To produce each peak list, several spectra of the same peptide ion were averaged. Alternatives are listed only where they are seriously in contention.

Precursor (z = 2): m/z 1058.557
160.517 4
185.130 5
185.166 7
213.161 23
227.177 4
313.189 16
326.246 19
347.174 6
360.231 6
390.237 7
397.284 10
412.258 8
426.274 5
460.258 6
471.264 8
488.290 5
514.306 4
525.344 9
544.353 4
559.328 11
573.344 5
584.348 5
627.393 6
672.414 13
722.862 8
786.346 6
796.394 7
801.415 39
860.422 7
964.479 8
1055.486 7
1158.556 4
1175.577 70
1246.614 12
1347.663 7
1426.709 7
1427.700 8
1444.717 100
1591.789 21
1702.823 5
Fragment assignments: 390.24 y4, 801.42 y8, 964.48 y9 +Y, 1175.58 y11 +PN, 1246.61 y12 +A, 1347.66 y13 +T, 1444.72 y14 +P, 722.86 y14²⁺, 1591.79 y15 +F, 796.39 y15²⁺, 860.42 y16²⁺ +Q, 213.16 b2 +VL, 326.25 b3 +L, 397.28 b4 +A, 525.34 b5 +Q, 672.41 b6 +F, 1158.56 y11-NH3, 1426.71 y14-H2O, 1427.70 y14-NH3, 1702.82 y16-NH3, 185.17 a2, 185.13 internal LA, 227.18 internal LL, 313.19 internal LAQ, 347.17 internal AQF, 426.27 internal LLAQ, 460.26 internal LAQF
Matches: {"VLLAQFPTAPNYPQADGSVK": "almost certain"}
Modifications: none; Molecular formula: C97H150N24O29; Calculated mass: 2115.1001 Da; Cleavages seen: 11 of 19; Residues the ladder does not order: V1-L2, P10-N11, P13-D16, G17-K20

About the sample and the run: The sample analysed here came from Escherichia coli. Spectra were acquired by HCD fragmentation.